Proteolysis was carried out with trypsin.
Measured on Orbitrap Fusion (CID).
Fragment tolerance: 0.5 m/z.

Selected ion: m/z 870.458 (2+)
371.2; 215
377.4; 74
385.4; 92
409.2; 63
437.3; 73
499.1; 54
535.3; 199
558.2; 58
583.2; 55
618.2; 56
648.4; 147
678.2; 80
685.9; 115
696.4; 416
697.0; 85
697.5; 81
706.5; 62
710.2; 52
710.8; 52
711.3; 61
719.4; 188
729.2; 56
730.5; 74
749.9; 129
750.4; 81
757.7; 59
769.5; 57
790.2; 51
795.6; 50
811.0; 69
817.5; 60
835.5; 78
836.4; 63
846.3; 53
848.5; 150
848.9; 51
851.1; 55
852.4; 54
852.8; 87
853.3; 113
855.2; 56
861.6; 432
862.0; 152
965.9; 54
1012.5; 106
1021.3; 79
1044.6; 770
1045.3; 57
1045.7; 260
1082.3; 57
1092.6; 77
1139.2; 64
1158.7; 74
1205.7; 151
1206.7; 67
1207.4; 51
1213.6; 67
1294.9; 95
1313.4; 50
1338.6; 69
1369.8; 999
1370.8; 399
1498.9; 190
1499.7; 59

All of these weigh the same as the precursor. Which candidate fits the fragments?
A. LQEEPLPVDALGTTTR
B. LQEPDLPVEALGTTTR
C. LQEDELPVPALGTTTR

Candidate B. Number of matched b and y ions: 12 for A, 15 for B and 13 for C.

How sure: high
Assignments:
| m/z | ion |
|---|---|
| 371.2 | b_3 |
| 377.4 | y_3 |
| 535.3 | y_5 |
| 583.2 | b_5 |
| 648.4 | y_6 |
| 696.4 | b_6 |
| 719.4 | y_7 |
| 749.9 | y_14(2+) |
| 848.5 | y_8 |
| 861.6 | precursor-18(2+) |
| 1044.6 | y_10 |
| 1092.6 | b_10 |
| 1205.7 | b_11 |
| 1206.7 | b_11 isotope |
| 1369.8 | y_13 |
| 1370.8 | y_13 isotope |
| 1498.9 | y_14 |
| 1499.7 | y_14 isotope |